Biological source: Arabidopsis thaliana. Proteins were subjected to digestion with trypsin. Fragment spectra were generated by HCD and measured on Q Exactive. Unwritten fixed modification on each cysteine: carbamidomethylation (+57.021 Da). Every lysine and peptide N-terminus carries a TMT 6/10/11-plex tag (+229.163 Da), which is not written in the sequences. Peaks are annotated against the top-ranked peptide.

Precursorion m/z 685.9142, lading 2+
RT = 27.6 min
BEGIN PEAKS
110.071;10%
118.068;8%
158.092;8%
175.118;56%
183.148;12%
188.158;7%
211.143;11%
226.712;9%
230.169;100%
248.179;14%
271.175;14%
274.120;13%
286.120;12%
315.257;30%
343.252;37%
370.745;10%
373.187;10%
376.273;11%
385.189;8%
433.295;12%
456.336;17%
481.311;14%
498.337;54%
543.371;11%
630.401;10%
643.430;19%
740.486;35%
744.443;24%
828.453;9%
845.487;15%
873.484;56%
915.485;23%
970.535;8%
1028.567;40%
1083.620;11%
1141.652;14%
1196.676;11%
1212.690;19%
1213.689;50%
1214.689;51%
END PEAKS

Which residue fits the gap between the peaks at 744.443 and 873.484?
Here the gap is 129.041, a match for glutamate (E) with its residue mass of 129.043.

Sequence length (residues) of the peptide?
Number of residues: 10.

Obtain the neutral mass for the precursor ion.
A neutral mass of 1369.814 Da follows from (m/z − 1.00728) × 2.

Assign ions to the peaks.
- y1, 175.118
- y4, 498.337
- y7, 828.453
- y8, 915.485
- y9, 1028.567
- b1, 343.252
- b2, 456.336
- b3, 543.371
- b4, 630.401
- b5, 744.443
- b6, 873.484
- b7, 970.535
- b8, 1083.620
- y1-NH3, 158.092
- y2-NH3, 271.175
- y4-NH3, 481.311
- a1, 315.257
- a6, 845.487
- internal PI-CO, 183.148
- internal PI, 211.143
- cleaved tag, 230.169

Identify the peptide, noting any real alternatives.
{"ILSSNEPILR": "confident, 99%"}